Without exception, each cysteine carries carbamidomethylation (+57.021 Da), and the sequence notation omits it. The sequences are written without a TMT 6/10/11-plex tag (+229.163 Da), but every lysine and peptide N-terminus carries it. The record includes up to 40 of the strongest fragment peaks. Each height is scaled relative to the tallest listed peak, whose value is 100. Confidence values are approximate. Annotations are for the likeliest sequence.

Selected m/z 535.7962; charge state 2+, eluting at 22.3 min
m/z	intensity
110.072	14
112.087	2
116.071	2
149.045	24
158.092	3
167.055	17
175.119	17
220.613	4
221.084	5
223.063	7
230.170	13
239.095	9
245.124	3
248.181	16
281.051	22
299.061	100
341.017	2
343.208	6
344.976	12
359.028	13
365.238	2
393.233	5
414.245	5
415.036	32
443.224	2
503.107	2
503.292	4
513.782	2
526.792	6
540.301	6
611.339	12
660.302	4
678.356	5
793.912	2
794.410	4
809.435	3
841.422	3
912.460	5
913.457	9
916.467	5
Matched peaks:
mz,ion
175.119,y1+
678.356,y6+
393.233,b1+
540.301,b2+
611.339,b3+
809.435,b5+
158.092,y1-NH3+
245.124,y2-NH3+
443.224,y4-NH3+
365.238,a1+
526.792,parent-H2O++
112.087,imm R-NH3
230.170,intact tag
Shortlist:
1. YFAPTSR (almost certain)
Modifications: only the fixed ones
Formula: C47[13C]4H76N11[15N]O13
Backbone bonds with an ion: 5 of 6
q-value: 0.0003
Protein's organism: Oceanidesulfovibrio marinus
Neutral mass: 1069.578 Da
Order taken from the database: P4-T5

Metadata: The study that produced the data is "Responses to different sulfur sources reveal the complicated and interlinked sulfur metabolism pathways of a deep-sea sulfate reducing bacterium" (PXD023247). Sample organism: Oceanidesulfovibrio marinus. The digestion used trypsin. MS2 spectra: HCD, acquired on Q Exactive Plus.